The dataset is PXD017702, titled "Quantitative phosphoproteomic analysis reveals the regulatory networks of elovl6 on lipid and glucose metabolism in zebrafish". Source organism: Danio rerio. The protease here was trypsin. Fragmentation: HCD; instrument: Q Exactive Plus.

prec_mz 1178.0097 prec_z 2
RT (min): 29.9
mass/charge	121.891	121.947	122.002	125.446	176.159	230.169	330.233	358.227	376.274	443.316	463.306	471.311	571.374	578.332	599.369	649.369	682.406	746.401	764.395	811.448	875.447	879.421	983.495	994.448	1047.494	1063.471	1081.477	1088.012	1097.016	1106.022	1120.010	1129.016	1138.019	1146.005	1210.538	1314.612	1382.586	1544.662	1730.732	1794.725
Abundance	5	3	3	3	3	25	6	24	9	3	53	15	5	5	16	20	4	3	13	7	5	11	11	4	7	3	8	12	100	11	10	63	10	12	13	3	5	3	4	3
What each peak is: 376.274 -> y1 +K[+229.1629]; 463.306 -> y2 +S; 578.332 -> y3 +D; 649.369 -> y4 +A; 764.395 -> y5 +D; 879.421 -> y6 +D; 994.448 -> y7 +D; 358.227 -> b1 +[+229.1629]-Q; 471.311 -> b2 +L; 599.369 -> b3 +Q; 746.401 -> b4 +M[+15.9949]; 875.447 -> b5 +E; 1047.494 -> b7 +GD; 1063.471 -> y8-H3PO4; 1210.538 -> y9-H3PO4; 1382.586 -> y11-H3PO4; 682.406 -> b4-CH4SO; 811.448 -> b5-CH4SO; 983.495 -> b7-CH4SO; 1794.725 -> b14-H3PO4; 330.233 -> a1; 443.316 -> a2; 571.374 -> a3; 1129.016 -> prec-H3PO4++; 1146.005 -> prec-CH4SO++; 230.169 -> intact tag
Likeliest peptide: [+229.1629]-QLQM[+15.9949]EGDFS[+79.9663]DDDADSK[+229.1629]
Certainty: high, 99%
Modifications: a TMT 6/10/11-plex tag on the N-terminus, oxidation on M4, phosphorylation on S9 and a TMT 6/10/11-plex tag on K16
Elemental formula: C88[13C]8H150N21[15N]2O41PS
Error: +0.9 ppm
Share of listed intensity explained: 66%
Bonds covered: 13 of 15
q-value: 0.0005
Protein: Myosin-10 isoform X1 (myh10, A0A8M3BA62)
Position in protein: 1986-2001
Taxon: Danio rerio
Neutral mass: 2354.005 Da